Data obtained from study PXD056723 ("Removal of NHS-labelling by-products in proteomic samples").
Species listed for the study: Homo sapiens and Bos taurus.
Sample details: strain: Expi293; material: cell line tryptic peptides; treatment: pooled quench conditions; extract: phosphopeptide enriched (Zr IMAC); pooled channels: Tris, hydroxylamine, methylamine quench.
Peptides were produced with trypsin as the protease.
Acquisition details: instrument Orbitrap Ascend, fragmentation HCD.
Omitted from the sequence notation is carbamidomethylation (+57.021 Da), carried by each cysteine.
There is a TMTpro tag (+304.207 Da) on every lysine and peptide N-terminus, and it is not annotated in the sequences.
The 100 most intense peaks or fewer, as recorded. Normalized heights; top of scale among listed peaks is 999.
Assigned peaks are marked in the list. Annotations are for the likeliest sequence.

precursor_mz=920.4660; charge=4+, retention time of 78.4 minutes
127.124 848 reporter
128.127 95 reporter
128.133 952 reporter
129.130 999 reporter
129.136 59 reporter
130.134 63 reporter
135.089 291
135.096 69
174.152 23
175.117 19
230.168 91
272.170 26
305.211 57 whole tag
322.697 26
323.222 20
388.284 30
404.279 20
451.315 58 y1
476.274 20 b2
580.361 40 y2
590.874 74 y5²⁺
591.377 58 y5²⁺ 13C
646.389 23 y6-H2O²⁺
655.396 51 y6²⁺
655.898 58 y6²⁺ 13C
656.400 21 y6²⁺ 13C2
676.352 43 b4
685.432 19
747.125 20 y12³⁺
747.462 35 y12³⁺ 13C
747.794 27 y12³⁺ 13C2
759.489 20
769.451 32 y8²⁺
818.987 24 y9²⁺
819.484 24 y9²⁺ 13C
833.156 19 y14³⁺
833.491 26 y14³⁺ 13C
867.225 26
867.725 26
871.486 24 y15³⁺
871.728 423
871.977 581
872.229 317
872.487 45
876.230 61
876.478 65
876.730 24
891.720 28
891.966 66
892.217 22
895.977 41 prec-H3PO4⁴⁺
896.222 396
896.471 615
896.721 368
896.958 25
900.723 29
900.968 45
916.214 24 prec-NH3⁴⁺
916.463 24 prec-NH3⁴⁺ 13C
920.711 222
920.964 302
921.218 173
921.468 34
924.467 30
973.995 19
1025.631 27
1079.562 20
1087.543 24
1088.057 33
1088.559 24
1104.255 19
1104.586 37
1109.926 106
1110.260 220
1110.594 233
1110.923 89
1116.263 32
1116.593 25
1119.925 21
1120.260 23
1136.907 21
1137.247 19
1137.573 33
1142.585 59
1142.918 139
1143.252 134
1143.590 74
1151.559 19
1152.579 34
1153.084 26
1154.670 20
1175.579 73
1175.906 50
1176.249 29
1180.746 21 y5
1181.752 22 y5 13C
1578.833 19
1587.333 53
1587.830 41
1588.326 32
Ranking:
1) GNAEGS(ph)S(ph)DEEGKLVIDEPAKEK | strong, 90%
Modifications: phosphorylation on S6 and phosphorylation on S7
Elemental formula: C127[13C]28H258N30[15N]8O58P2
Monoisotopic mass: 3677.8585 Da
Matched intensity: 38%
Bond coverage: 11 of 21
Protein match: Hepatoma-derived growth factor (HDGF, P51858)
Position in protein: 127-148
Taxon: Homo sapiens
Precursor neutral mass: 3677.835 Da